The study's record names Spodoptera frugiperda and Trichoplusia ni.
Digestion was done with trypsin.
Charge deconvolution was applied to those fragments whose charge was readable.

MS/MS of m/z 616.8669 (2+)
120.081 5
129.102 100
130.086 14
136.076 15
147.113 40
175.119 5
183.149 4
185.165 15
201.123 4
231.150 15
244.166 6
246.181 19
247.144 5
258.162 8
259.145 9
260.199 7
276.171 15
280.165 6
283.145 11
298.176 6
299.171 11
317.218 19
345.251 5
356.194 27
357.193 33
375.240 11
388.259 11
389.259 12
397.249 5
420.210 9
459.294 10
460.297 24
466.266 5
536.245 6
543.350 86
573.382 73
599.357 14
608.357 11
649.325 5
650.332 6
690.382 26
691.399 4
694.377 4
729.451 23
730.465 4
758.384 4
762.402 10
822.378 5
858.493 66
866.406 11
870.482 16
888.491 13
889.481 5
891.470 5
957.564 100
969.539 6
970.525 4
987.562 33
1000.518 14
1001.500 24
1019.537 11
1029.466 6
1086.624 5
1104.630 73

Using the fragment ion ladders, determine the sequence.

The precursor at m/z 616.8669, charge 2+, has a neutral mass of 1231.719 Da.

Reading from the C-terminal end, the y series starts at water plus a proton (19.018):
y1 147.113: +128.095 = K
y2 246.181: +99.068 = V
y3 345.251: +99.070 = V
y5 543.350: +198.099 = possibly P + T (order not shown)
y7 729.451: +186.101 = possibly S + V (order not shown)
y8 858.493: +129.042 = E
y9 957.564: +99.071 = V
y10 1104.630: +147.066 = F
Delta mass, final y ion to intact peptide (MH+): 128.10 = K

b ladder, read from the N-terminal end, beginning with a proton (1.007):
b2 276.171: +275.164 = possibly F + K (order not shown)
b3 375.240: +99.069 = V
b? 690.382: +315.142 = an open gap
b? 888.491: +198.109 = possibly P + T (order not shown)
b? 987.562: +99.071 = V
b? 1086.624: +99.062 = V
Remaining mass between the last b ion and MH+ - H2O: 128.09 = K

Partial sequence: KFVE<186.101><198.109>VVK.

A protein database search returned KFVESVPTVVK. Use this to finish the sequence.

The gap of 186.101 is SV, calculated 186.100.
The gap of 198.109 is PT, calculated 198.100.
Calculated mass 1231.718 Da; observed 1231.719 Da.

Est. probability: 0.99
Ions assigned:
120.081  immonium F
129.102  y1-H2O
130.086  y1-NH3
147.113  y1
201.123  internal TV
246.181  y2
247.144  internal FV
258.162  b2-H2O
259.145  b2-NH3
276.171  b2
280.165  internal VPT-H2O
298.176  internal VPT
345.251  y3
375.240  b3
543.350  y5
608.357  parent-NH3++
690.382  b6
729.451  y7
858.493  y8
870.482  b8-H2O
888.491  b8
957.564  y9
969.539  b9-H2O
970.525  b9-NH3
987.562  b9
1086.624  b10
1104.630  y10